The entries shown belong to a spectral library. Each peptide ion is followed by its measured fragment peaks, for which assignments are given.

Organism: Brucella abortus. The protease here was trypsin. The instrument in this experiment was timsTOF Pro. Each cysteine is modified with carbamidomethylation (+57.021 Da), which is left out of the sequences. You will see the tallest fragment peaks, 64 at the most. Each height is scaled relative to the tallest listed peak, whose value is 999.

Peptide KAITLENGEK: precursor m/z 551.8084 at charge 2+
-----
	mass = 295.213 h = 58 assignment = b3-H2O
	mass = 301.111 h = 44
	mass = 306.790 h = 38
	mass = 310.074 h = 17
	mass = 313.225 h = 21 assignment = b3
	mass = 333.187 h = 24
	mass = 334.180 h = 28
	mass = 348.376 h = 28
	mass = 360.578 h = 35
	mass = 381.251 h = 24
	mass = 395.156 h = 56
	mass = 408.260 h = 24
	mass = 412.170 h = 38
	mass = 414.262 h = 35
	mass = 430.196 h = 87 assignment = y4-NH3
	mass = 447.227 h = 45 assignment = y4
	mass = 457.208 h = 30
	mass = 459.744 h = 38
	mass = 472.221 h = 35
	mass = 472.269 h = 34
	mass = 479.770 h = 72
	mass = 486.260 h = 24
	mass = 488.249 h = 32
	mass = 489.233 h = 54
	mass = 495.237 h = 36
	mass = 497.237 h = 21
	mass = 499.362 h = 40 assignment = a5
	mass = 509.341 h = 25 assignment = b5-H2O
	mass = 515.294 h = 26
	mass = 518.253 h = 30
	mass = 521.286 h = 20
	mass = 525.786 h = 43
	mass = 527.357 h = 133 assignment = b5
	mass = 534.291 h = 43
	mass = 543.241 h = 26
	mass = 543.286 h = 73
	mass = 543.300 h = 28 assignment = precursor-NH3++
	mass = 543.802 h = 51
	mass = 559.235 h = 23 assignment = y5-NH3
	mass = 569.203 h = 21
	mass = 576.266 h = 88 assignment = y5
	mass = 586.358 h = 25
	mass = 608.262 h = 24
	mass = 632.403 h = 27
	mass = 658.357 h = 24
	mass = 662.247 h = 23
	mass = 689.336 h = 79
	mass = 689.354 h = 26 assignment = y6
	mass = 690.348 h = 92
	mass = 736.366 h = 21
	mass = 773.354 h = 57
	mass = 790.387 h = 185 assignment = y7
	mass = 790.419 h = 144
	mass = 793.436 h = 56
	mass = 827.484 h = 39
	mass = 828.418 h = 21
	mass = 903.442 h = 34
	mass = 903.482 h = 280 assignment = y8
	mass = 939.512 h = 21
	mass = 956.508 h = 48 assignment = b9
	mass = 958.473 h = 21
	mass = 974.514 h = 142 assignment = y9
	mass = 1044.524 h = 20
	mass = 1102.612 h = 999 assignment = precursor
-----
Chance of being right: 99%

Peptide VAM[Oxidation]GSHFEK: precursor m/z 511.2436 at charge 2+
-----
	mass = 225.103 h = 70
	mass = 233.058 h = 98
	mass = 257.140 h = 31
	mass = 258.144 h = 89 assignment = y2-H2O
	mass = 276.148 h = 144
	mass = 282.122 h = 66 assignment = int. GSH
	mass = 306.842 h = 60
	mass = 352.675 h = 113 assignment = y6++
	mass = 385.169 h = 140
	mass = 394.187 h = 82
	mass = 412.199 h = 188
	mass = 420.698 h = 89
	mass = 423.224 h = 157 assignment = y3
	mass = 426.193 h = 139 assignment = y7++
	mass = 430.209 h = 78
	mass = 430.712 h = 136
	mass = 432.824 h = 84
	mass = 445.190 h = 50
	mass = 461.708 h = 195 assignment = y8++
	mass = 470.238 h = 102
	mass = 479.742 h = 93
	mass = 481.141 h = 46
	mass = 486.205 h = 52
	mass = 500.190 h = 60
	mass = 502.733 h = 70 assignment = precursor-NH3++
	mass = 517.255 h = 89
	mass = 558.236 h = 47
	mass = 560.277 h = 82 assignment = y4
	mass = 562.277 h = 24
	mass = 576.214 h = 70
	mass = 581.262 h = 101 assignment = b6-H2O
	mass = 600.244 h = 84
	mass = 615.250 h = 90
	mass = 619.357 h = 24
	mass = 640.232 h = 64
	mass = 673.423 h = 44
	mass = 686.351 h = 60
	mass = 687.322 h = 82 assignment = y6-NH3
	mass = 704.332 h = 999 assignment = y6
	mass = 748.331 h = 38
	mass = 752.352 h = 55
	mass = 776.316 h = 53
	mass = 784.353 h = 49
	mass = 787.380 h = 168 assignment = y7-CH4SO
	mass = 851.375 h = 243 assignment = y7
	mass = 858.401 h = 147
	mass = 876.366 h = 75
	mass = 921.826 h = 52
	mass = 922.416 h = 176 assignment = y8
	mass = 931.206 h = 40
-----
Chance of being right: 99%

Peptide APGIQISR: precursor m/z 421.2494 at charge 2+
-----
	mass = 231.060 h = 44
	mass = 255.105 h = 34
	mass = 268.167 h = 29 assignment = int. PGI
	mass = 268.180 h = 36
	mass = 272.136 h = 38
	mass = 272.160 h = 25
	mass = 282.151 h = 27
	mass = 300.196 h = 29
	mass = 325.223 h = 36
	mass = 326.149 h = 25
	mass = 328.203 h = 29
	mass = 339.171 h = 27
	mass = 340.184 h = 28
	mass = 341.192 h = 26
	mass = 353.145 h = 36
	mass = 354.533 h = 50
	mass = 360.199 h = 146
	mass = 363.217 h = 40
	mass = 373.223 h = 28
	mass = 375.234 h = 112 assignment = y3
	mass = 380.194 h = 72
	mass = 386.254 h = 28
	mass = 389.213 h = 35
	mass = 395.232 h = 27
	mass = 397.227 h = 25
	mass = 412.254 h = 28 assignment = int. GIQI
	mass = 413.252 h = 39
	mass = 416.237 h = 26
	mass = 442.233 h = 48
	mass = 459.269 h = 260
	mass = 460.295 h = 25
	mass = 467.227 h = 25
	mass = 485.280 h = 27 assignment = y4-H2O
	mass = 486.263 h = 75 assignment = y4-NH3
	mass = 486.293 h = 82
	mass = 503.294 h = 303 assignment = y4
	mass = 524.269 h = 29
	mass = 529.299 h = 33
	mass = 551.027 h = 27
	mass = 555.319 h = 71
	mass = 564.280 h = 120
	mass = 567.278 h = 27
	mass = 572.357 h = 120
	mass = 573.329 h = 70
	mass = 616.346 h = 30
	mass = 616.377 h = 320 assignment = y5
	mass = 629.364 h = 27
	mass = 642.351 h = 48
	mass = 655.382 h = 33 assignment = y6-H2O
	mass = 656.363 h = 28
	mass = 657.384 h = 27
	mass = 659.384 h = 495
	mass = 670.383 h = 42
	mass = 672.786 h = 28
	mass = 673.398 h = 999 assignment = y6
	mass = 674.352 h = 26
	mass = 674.371 h = 66
	mass = 712.412 h = 78
	mass = 727.389 h = 35
	mass = 730.424 h = 250
	mass = 732.412 h = 40
	mass = 740.420 h = 36
	mass = 754.425 h = 36
	mass = 770.455 h = 238 assignment = y7
-----
Chance of being right: 99%